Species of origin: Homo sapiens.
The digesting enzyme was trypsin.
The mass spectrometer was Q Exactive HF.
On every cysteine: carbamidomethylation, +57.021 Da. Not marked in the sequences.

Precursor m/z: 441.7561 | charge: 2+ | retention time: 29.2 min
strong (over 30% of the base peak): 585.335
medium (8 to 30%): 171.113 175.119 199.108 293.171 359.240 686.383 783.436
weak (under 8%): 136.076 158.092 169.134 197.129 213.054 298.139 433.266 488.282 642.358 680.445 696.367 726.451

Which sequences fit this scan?
VPTPQ[Deamidated]AIR
Reliability: 99%

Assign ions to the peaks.
158.092 -> y1-NH3; 169.134 -> a2; 171.113 -> internal PT-CO; 175.119 -> y1; 197.129 -> b2; 199.108 -> internal PT; 293.171 -> y5++; 298.139 -> internal PQ[Deamidated]A; 359.240 -> y3; 488.282 -> y4; 585.335 -> y5; 686.383 -> y6; 783.436 -> y7

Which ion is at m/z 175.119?
Assignment for m/z 175.119: y1, i.e. the last residue (R), charge 1+.

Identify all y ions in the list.
y1, y3, y4, y5, y6 and y7.